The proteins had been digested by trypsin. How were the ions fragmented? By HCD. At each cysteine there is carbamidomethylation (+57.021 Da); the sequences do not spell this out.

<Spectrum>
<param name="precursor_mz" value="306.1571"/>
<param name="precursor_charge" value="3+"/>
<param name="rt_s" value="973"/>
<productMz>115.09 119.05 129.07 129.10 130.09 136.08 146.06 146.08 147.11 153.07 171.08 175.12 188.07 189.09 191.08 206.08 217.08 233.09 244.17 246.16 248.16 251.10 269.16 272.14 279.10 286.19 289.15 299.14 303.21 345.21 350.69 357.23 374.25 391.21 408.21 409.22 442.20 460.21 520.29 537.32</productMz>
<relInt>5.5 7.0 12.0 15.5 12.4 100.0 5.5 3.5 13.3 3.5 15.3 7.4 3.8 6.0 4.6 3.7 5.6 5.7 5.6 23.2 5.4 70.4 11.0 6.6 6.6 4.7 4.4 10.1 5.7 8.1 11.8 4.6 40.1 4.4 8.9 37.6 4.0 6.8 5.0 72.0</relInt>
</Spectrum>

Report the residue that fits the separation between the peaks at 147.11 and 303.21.
Gap: 156.10 | Match: arginine (R) | Residue mass: 156.10

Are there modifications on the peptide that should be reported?
No, there is none to report.

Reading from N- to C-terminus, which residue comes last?
Lysine, K.

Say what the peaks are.
147.11 y1, 303.21 y2, 374.25 y3, 537.32 y4, 269.16 y4^2, 350.69 y5^2, 408.21 y6^2, 217.08 b2, 129.10 y1-H2O, 130.09 y1-NH3, 286.19 y2-NH3, 357.23 y3-NH3, 520.29 y4-NH3, 189.09 a2, 251.10 DY-CO internal, 279.10 DY internal, 391.21 YAR internal, 136.08 immonium Y

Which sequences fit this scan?
1) TDYYARK: near certain

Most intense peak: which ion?
m/z 136.08 is labelled immonium Y, which refers to the immonium ion of tyrosine.

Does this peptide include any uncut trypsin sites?
After R6; 1 in total.